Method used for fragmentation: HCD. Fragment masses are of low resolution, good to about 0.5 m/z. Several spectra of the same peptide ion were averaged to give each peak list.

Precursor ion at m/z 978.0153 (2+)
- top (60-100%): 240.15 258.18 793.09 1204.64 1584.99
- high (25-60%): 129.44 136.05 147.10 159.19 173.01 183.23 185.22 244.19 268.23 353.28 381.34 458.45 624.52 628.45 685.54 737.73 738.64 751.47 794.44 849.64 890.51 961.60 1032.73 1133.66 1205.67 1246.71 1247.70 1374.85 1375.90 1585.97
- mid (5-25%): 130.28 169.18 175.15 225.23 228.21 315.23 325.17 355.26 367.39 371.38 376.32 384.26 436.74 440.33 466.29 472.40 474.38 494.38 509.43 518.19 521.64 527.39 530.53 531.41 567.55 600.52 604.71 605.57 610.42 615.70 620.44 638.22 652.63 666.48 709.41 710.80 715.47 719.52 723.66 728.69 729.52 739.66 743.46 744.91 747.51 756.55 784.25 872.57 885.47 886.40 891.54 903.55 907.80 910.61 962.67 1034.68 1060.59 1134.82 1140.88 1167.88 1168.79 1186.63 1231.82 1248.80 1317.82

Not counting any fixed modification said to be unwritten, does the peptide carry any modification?
No modification to report.

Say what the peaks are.
y1 +K 147.10
y4 +HSS 458.45
y6 +GI 628.45
y7 +D 743.46
y8 +F 890.51
y9 +A 961.60
y10 +A 1032.73
y11 +T 1133.66
y11 2+ 567.55
y12 +A 1204.64
y13 +I 1317.82
y14 +G 1374.85
y16 +PI 1584.99
y16 2+ 793.09
y17 2+ +L 849.64
b2 +EQ 258.18
b3 +L 371.38
b7 751.47
y8-H2O 872.57
b2-H2O 240.15
b3-H2O 353.28
b6-H2O 620.44
a4 or y4-H2O 440.33
a6 or y6-H2O 610.42
y8 isotope 891.54
y9 isotope 962.67
y11 isotope 1134.82
y12 isotope 1205.67
y14 isotope 1375.90
y16 isotope 1585.97

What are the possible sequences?
EQLPIGIATAAFDGIHSSK, 99%

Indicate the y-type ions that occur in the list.
y1, y4, y6, y7, y8, y9, y10, y11, y12, y13, y14, y16 and y17.